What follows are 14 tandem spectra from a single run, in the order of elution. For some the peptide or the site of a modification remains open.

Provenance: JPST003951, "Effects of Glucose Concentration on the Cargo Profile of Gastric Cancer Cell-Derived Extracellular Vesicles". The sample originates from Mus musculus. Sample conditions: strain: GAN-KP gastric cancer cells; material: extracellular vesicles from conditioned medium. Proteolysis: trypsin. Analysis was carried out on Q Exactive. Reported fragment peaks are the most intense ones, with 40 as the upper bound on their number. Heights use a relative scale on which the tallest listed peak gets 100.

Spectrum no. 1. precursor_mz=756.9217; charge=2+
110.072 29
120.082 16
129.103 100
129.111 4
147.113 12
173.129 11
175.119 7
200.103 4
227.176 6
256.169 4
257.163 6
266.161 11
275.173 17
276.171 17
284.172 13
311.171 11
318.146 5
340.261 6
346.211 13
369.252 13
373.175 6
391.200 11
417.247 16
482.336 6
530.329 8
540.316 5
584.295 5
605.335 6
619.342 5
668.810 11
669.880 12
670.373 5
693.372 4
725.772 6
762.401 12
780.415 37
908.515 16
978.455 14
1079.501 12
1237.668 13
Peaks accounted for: 147.11 [y1], 284.17 [y2], 584.30 [y4], 780.42 [y6], 908.52 [y7], 1237.67 [y10], 619.34 [y10^2], 276.17 [b2], 391.20 [b3], 605.34 [b5], 129.10 [y1-H2O], 266.16 [y2-H2O], 311.17 [internal PVN], 110.07 [imm(H)], 120.08 [imm(F)]
Peptide: FKDTIKPVNWHK [secure]

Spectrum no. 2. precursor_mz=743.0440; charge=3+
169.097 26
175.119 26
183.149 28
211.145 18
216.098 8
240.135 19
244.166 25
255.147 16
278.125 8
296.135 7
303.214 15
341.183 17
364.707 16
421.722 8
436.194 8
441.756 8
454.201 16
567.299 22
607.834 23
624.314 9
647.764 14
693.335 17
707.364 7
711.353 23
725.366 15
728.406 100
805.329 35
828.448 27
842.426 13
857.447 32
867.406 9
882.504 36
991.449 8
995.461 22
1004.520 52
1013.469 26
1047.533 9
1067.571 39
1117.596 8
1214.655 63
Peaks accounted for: 175.12 [y1], 303.21 [y2], 728.41 [y6], 364.71 [y6^2], 857.45 [y7], 1004.52 [y8], 1117.60 [y9], 1214.66 [y10], 607.83 [y10^2], 296.14 [b3], 454.20 [b5], 567.30 [b6], 624.31 [b7], 711.35 [b8], 1013.47 [b11], 278.13 [b3-H2O], 436.19 [b5-H2O], 693.34 [b8-H2O], 867.41 [b10-H2O], 995.46 [b11-H2O], 183.15 [internal PL-CO], 211.15 [internal PL], 216.10 [internal SQ]
Peptide: SAHGTLGSSSQPLFEPQAEKR [secure]

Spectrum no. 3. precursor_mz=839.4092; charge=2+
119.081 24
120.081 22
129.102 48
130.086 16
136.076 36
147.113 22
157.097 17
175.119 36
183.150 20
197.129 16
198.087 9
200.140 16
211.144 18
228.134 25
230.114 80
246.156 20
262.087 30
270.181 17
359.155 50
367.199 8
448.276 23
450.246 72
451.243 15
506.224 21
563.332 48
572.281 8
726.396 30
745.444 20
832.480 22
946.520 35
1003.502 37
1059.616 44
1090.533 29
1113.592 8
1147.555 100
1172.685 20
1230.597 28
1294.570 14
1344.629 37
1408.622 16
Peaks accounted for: 175.12 [y1], 246.16 [y2], 450.25 [y4], 563.33 [y5], 726.40 [y6], 1003.50 [y8], 1090.53 [y9], 1147.56 [y10], 1408.62 [y12], 157.10 [b2], 270.18 [b3], 1230.60 [y11-CH4SO], 1344.63 [y12-CH4SO], 367.20 [b4-NH3], 129.10 [a2], 200.14 [internal IN-CO], 228.13 [internal IN], 262.09 [internal NM(ox)], 120.08 [imm(F)], 136.08 [imm(Y)]
Peptide: GVINM(ox)GSYNYLGFAR [secure]

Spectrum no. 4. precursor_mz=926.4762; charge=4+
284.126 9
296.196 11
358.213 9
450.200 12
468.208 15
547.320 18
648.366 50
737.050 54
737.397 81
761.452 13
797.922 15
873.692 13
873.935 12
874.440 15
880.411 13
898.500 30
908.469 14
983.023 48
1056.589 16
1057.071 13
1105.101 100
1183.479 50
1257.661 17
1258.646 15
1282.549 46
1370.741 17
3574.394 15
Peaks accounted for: 547.32 [y5], 648.37 [y6], 761.45 [y7], 898.50 [y8], 1056.59 [y10], 1257.66 [y12], 1370.74 [y13], 797.92 [y15^2], 983.02 [y19^2], 1105.10 [y21^2], 737.05 [y21^3], 358.21 [y3-NH3], 874.44 [b9-H2O], 284.13 [internal PEG], 468.21 [internal PEGPS]
Peptide: LVPEGPSPDSTEGEVPFLGSLSHLSNSAHLTATSLR [probable]

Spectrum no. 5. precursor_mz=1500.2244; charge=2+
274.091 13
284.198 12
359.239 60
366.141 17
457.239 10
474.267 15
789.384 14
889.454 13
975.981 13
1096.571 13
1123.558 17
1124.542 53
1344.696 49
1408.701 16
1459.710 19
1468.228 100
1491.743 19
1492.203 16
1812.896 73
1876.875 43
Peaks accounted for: 359.24 [y3], 474.27 [y4], 789.38 [y6], 1408.70 [y11], 1876.88 [y15], 284.20 [b3], 1123.56 [b11], 457.24 [y4-NH3], 1344.70 [y11-CH4SO], 1812.90 [y15-CH4SO], 1468.23 [p-CH4SO^2]
Peptide: AIVFQEGPGSHPDQQPYIM(ox)VWEDLAR [uncertain]

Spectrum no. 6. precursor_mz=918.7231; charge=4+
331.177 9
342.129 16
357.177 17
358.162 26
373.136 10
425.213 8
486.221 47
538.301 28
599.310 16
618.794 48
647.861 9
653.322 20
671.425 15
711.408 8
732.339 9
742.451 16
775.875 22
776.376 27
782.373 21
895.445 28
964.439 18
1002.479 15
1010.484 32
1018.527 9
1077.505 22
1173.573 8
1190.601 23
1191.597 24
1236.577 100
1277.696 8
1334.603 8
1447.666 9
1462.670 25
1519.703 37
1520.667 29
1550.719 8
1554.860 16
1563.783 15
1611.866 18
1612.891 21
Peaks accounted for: 425.21 [y3], 538.30 [y4], 653.32 [y5], 782.37 [y6], 895.45 [y7], 1010.48 [y8], 1236.58 [y10], 618.79 [y10^2], 1462.67 [y12], 1519.70 [y13], 357.18 [b3], 486.22 [b4], 599.31 [b5], 1173.57 [y21-NH3^2], 342.13 [internal PED], 358.16 [internal DEI], 373.14 [internal QDE]
Peptide: IQDEIPALSVSRPQTGLSFLGPEPEDLEDLYSR [probable]

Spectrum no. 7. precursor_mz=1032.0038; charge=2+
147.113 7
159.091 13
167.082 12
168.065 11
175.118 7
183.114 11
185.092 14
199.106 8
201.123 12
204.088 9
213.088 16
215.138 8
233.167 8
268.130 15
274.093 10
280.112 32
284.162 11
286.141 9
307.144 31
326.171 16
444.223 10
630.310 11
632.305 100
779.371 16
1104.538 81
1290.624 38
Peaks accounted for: 147.11 [y1], 307.14 [y2], 632.31 [y5], 779.37 [y6], 1104.54 [y9], 1290.62 [y10], 201.12 [b2], 183.11 [b2-H2O], 284.16 [b3-H2O], 167.08 [internal PS-H2O], 185.09 [internal PS], 199.11 [internal TP], 213.09 [internal PD], 268.13 [internal TPS-H2O], 286.14 [internal TPS], 326.17 [internal PDL], 159.09 [imm(W)]
Peptide: VTTPSTWWPDLFPDIC(cam)K [probable]

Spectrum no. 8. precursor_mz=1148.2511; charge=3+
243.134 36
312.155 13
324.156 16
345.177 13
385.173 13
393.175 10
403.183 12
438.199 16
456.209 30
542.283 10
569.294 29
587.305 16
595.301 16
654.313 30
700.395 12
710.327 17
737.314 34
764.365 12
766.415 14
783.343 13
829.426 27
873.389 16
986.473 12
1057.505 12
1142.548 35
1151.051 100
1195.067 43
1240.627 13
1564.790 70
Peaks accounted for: 654.31 [y6], 783.34 [y7], 1564.79 [y14], 1151.05 [y20^2], 243.13 [b2], 587.31 [b6], 700.40 [b7], 829.43 [b8], 312.16 [b3-H2O], 456.21 [b5-H2O], 569.29 [b6-H2O], 1142.55 [p-NH3^3], 324.16 [internal PPE], 345.18 [internal ISSG], 737.31 [internal PPESYY]
Peptide: EISSGLLEIISPPESYYPDLTNLKETFGDSK [probable]

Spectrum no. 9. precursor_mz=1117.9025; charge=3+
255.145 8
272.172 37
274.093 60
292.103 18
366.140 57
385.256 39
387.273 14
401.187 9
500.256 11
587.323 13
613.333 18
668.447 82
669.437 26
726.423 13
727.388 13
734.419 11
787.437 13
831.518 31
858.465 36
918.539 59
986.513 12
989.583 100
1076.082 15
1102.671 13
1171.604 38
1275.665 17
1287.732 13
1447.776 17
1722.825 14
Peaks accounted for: 387.27 [y3], 668.45 [y6], 831.52 [y7], 918.54 [y8], 989.58 [y9], 1102.67 [y10], 1287.73 [y12], 1447.78 [y13], 401.19 [internal PGVM(ox)], 500.26 [internal PGVM(ox)V]
Peptide: DSVNPGVM(ox)VLLSC(cam)GALSSTC(cam)GQLASYPLALVR [probable]

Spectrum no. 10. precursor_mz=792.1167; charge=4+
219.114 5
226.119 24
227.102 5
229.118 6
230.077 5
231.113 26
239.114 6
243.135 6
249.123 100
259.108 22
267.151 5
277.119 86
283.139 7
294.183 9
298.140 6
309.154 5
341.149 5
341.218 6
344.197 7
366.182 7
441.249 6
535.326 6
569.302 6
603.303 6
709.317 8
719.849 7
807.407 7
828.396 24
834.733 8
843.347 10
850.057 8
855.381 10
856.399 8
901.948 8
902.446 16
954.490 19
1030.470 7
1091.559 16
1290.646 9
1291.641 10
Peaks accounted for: 294.18 [y2], 441.25 [y3], 569.30 [y4], 807.41 [y6], 954.49 [y7], 1091.56 [y8], 1290.65 [y10], 828.40 [y13^2], 901.95 [y14^2], 855.38 [y21^3], 277.12 [b2], 259.11 [b2-H2O], 249.12 [a2], 219.11 [internal FA], 226.12 [internal PQ], 239.11 [internal TH], 283.14 [internal PQG], 341.15 [internal DPQ], 366.18 [internal FAF], 902.45 [y14^2+i], 1291.64 [y10+i]
Peptide: EFIPDPQGSNM(ox)MFAFFAQHFTHQFFK [uncertain]; else EFIPDPQGSNMM(ox)FAFFAQHFTHQFFK [uncertain]
The site of the modification is ambiguous.

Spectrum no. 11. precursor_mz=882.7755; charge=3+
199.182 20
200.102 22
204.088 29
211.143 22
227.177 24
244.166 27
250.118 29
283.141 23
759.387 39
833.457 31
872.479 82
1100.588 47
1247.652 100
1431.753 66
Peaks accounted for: 759.39 [y6], 872.48 [y7], 1100.59 [y9], 1247.65 [y10], 1431.75 [y12]
Peptide: VGMDSTTVNYFALFEVINHSFVR [uncertain]

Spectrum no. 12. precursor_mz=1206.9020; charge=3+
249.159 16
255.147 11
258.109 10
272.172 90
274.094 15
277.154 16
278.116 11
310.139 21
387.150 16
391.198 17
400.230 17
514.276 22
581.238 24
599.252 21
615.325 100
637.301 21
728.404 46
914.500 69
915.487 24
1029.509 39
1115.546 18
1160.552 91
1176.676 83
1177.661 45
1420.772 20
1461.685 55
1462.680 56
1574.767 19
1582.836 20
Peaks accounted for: 272.17 [y2], 400.23 [y3], 514.28 [y4], 615.33 [y5], 728.40 [y6], 914.50 [y7], 1029.51 [y8], 1160.55 [y9], 1461.69 [y12], 1574.77 [y13], 599.25 [b6], 255.15 [y2-NH3], 581.24 [b6-H2O], 258.11 [internal EQ], 310.14 [internal PPD], 387.15 [internal QEE], 637.30 [internal PPDMPV], 1462.68 [y12+i]
Peptide: GTPPDMPVFTEQMVQEEQIDSVMDWLTNQPR [probable]

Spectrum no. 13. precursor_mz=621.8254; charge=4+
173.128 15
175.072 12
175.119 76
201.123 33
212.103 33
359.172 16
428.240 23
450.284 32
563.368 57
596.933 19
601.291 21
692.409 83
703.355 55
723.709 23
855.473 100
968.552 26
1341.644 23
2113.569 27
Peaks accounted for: 175.12 [y1], 450.28 [y3], 563.37 [y4], 692.41 [y5], 855.47 [y6], 428.24 [y6^2], 968.55 [y7], 723.71 [y17^3], 201.12 [b2], 173.13 [a2], 212.10 [internal PN], 359.17 [internal PNF]
Peptide: ISDPNFIKDLEEDLYELFKR [probable]

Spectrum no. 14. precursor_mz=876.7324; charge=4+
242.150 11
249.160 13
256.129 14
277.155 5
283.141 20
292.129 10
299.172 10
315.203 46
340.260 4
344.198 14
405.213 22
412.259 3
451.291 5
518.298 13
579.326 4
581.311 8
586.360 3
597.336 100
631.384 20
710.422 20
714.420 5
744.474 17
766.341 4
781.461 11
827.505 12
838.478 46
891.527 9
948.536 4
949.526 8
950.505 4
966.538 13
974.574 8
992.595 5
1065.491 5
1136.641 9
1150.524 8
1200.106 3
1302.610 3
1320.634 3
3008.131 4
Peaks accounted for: 315.20 [y3], 597.34 [y6], 299.17 [y6^2], 710.42 [y7], 781.46 [y8], 838.48 [y9], 966.54 [y10], 1136.64 [y12], 1200.11 [y24^2], 277.16 [b2], 405.21 [b3], 518.30 [b4], 631.38 [b5], 744.47 [b6], 891.53 [b7], 992.60 [b8], 949.53 [y10-NH3], 974.57 [b8-H2O], 249.16 [a2], 242.15 [internal QL], 256.13 [internal PGT], 283.14 [internal PGQ], 292.13 [internal YQ], 340.26 [internal LLL], 344.20 [internal PVF], 412.26 [internal LGLQ]
Peptide: LYQLLLFTLPGTPVFSYGDELGLQGALPGQPAK [probable]